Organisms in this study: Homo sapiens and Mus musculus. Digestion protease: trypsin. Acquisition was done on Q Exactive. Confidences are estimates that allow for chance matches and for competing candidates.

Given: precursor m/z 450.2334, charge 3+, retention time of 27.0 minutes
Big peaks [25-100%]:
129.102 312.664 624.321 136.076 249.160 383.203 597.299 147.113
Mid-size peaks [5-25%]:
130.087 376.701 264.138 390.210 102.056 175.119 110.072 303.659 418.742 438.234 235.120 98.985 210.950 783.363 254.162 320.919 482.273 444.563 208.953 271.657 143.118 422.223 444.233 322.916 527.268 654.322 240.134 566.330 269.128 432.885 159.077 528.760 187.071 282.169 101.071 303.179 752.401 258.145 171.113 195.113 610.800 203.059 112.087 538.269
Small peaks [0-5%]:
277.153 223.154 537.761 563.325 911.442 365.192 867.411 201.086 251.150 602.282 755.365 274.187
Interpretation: RPEVDGEKYQK
Probability: 99%
Modifications: none
Monoisotopic mass: 1347.6783 Da
Intensity explained: 46%
Bonds covered: 9 of 10
Protein match: Small ribosomal subunit protein bS1m (MRPS28, Q9Y2Q9)
Location: 126-136
Annotated peaks:
immonium Q	101.071
immonium E	102.056
immonium R-17	112.087
y1-18	129.102
y1-17	130.087
immonium Y	136.076
y1	147.113
b2	254.162
y2-17	258.145
b3-18	365.192
y6(2+)	376.701
b3	383.203
y3	438.234
precursor-18(3+)	444.233
precursor-17(3+)	444.563
b4	482.273
b9-18(2+)	528.760
b9(2+)	537.761
y4	566.330
b5	597.299
b6	654.322
y6	752.401
a7	755.365
b7	783.363
y7	867.411